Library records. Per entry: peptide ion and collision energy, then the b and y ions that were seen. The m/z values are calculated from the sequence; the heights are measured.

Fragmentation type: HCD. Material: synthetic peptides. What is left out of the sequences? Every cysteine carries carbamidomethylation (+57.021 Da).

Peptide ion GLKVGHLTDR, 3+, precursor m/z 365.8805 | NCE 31
171.113 <16%> [b2]
175.119 <71%> [y1]
252.642 <2%> [y4(2+)]
290.146 <10%> [y2]
296.682 <15%> [b6(2+)]
321.172 <58%> [y5(2+)]
349.683 <64%> [y6(2+)]
391.194 <100%> [y3]
398.276 <3%> [b4]
399.217 <63%> [y7(2+)]
461.261 <2%> [b9(2+)]
463.264 <81%> [y8(2+)]
504.278 <98%> [y4]
592.357 <19%> [b6]
641.337 <19%> [y5]
698.358 <74%> [y6]
797.426 <31%> [y7]

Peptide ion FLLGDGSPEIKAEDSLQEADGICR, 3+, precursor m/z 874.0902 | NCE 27
175.119 <11%> [y1]
261.160 <100%> [b2]
335.150 <13%> [y2]
374.244 <12%> [b3]
431.265 <7%> [b4]
505.255 <51%> [y4]
531.256 <2%> [y9(2+)]
546.292 <10%> [b5]
620.282 <19%> [y5]
690.346 <6%> [b7]
691.319 <33%> [y6]
796.373 <15%> [y14(2+)]
820.362 <37%> [y7]
852.915 <15%> [y15(2+)]
916.441 <3%> [b9]
917.436 <4%> [y16(2+)]
948.420 <32%> [y8]
965.476 <5%> [b18(2+)]
965.962 <57%> [y17(2+)]
1009.478 <13%> [y18(2+)]
1037.989 <26%> [y19(2+)]
1061.504 <11%> [y9]
1095.503 <14%> [y20(2+)]
1124.013 <75%> [y21(2+)]
1148.536 <21%> [y10]
1180.555 <76%> [y22(2+)]
1237.097 <4%> [y23(2+)]
1263.563 <11%> [y11]
1392.606 <8%> [y12]
1463.643 <17%> [y13]
1591.738 <7%> [y14]

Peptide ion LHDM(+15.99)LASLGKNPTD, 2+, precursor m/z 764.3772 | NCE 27
235.092 <14%> [y2]
251.150 <56%> [b2]
332.145 <100%> [y3]
366.177 <23%> [b3]
446.188 <26%> [y4]
598.808 <11%> [b11(2+)]
626.297 <15%> [b5]
631.305 <98%> [y6]
697.334 <32%> [b6]
697.858 <21%> [b13(2+)]
707.835 <23%> [y13(2+)]
831.421 <21%> [y8]
897.450 <21%> [b8]
902.458 <19%> [y9]
1082.566 <20%> [b10]
1196.609 <41%> [b11]

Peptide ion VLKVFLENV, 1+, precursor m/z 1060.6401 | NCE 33
213.160 <18%> [b2]
341.255 <32%> [b3]
440.323 <100%> [b4]
587.392 <36%> [b5]
700.476 <30%> [b6]

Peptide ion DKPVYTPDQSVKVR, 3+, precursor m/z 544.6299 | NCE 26
175.119 <1%> [y1]
244.129 <16%> [b2]
251.179 <1%> [y4(2+)]
274.187 <1%> [y2]
294.695 <1%> [y5(2+)]
341.182 <1%> [b3]
352.684 <1%> [b6(2+)]
358.724 <5%> [y6(2+)]
402.282 <2%> [y3]
440.250 <1%> [b4]
464.764 <13%> [y8(2+)]
501.351 <1%> [y4]
515.288 <7%> [y9(2+)]
522.753 <1%> [b9(2+)]
566.269 <1%> [b10(2+)]
588.383 <2%> [y5]
596.820 <18%> [y10(2+)]
603.314 <1%> [b5]
646.354 <7%> [y11(2+)]
694.880 <100%> [y12(2+)]
704.361 <2%> [b6]
716.441 <2%> [y6]
729.385 <1%> [b13(2+)]
831.468 <1%> [y7]
916.441 <1%> [b8]
928.521 <10%> [y8]
1029.569 <3%> [y9]
1044.500 <1%> [b9]
1192.632 <3%> [y10]
1291.700 <1%> [y11]

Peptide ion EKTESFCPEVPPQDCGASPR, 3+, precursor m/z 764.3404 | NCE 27
272.172 <1%> [y2]
359.204 <1%> [y3]
487.262 <1%> [y5]
488.235 <1%> [b4]
494.219 <7%> [y9(2+)]
542.746 <100%> [y10(2+)]
554.734 <3%> [b9(2+)]
575.267 <1%> [b5]
592.280 <1%> [y11(2+)]
604.269 <2%> [b10(2+)]
647.293 <3%> [y6]
705.328 <3%> [y13(2+)]
722.336 <1%> [b6]
762.320 <3%> [y7]
785.343 <1%> [y14(2+)]
882.366 <5%> [b7]
890.378 <1%> [y8]
987.431 <11%> [y9]
1084.484 <26%> [y10]
1108.462 <7%> [b9]
1183.552 <1%> [y11]
1207.530 <16%> [b10]

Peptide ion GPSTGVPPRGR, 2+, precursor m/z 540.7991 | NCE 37
155.081 <46%> [b2]
175.119 <27%> [y1]
242.114 <25%> [b3]
291.677 <49%> [y5(2+)]
400.183 <26%> [b5]
512.288 <30%> [y10(2+)]
582.347 <100%> [y5]
926.517 <22%> [y9]

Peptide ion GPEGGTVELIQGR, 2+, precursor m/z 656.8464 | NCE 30
155.081 <93%> [b2]
175.119 <9%> [y1]
232.140 <33%> [y2]
284.124 <67%> [b3]
341.146 <21%> [b4]
360.199 <56%> [y3]
398.167 <12%> [b5]
407.743 <1%> [y7(2+)]
473.283 <42%> [y4]
499.215 <10%> [b6]
579.809 <1%> [y11(2+)]
586.367 <48%> [y5]
598.283 <7%> [b7]
628.336 <31%> [y12(2+)]
715.410 <85%> [y6]
727.326 <4%> [b8]
814.478 <57%> [y7]
840.410 <3%> [b9]
915.526 <35%> [y8]
953.494 <2%> [b10]
972.547 <41%> [y9]
1029.569 <100%> [y10]
1081.552 <1%> [b11]
1138.574 <1%> [b12]
1158.611 <43%> [y11]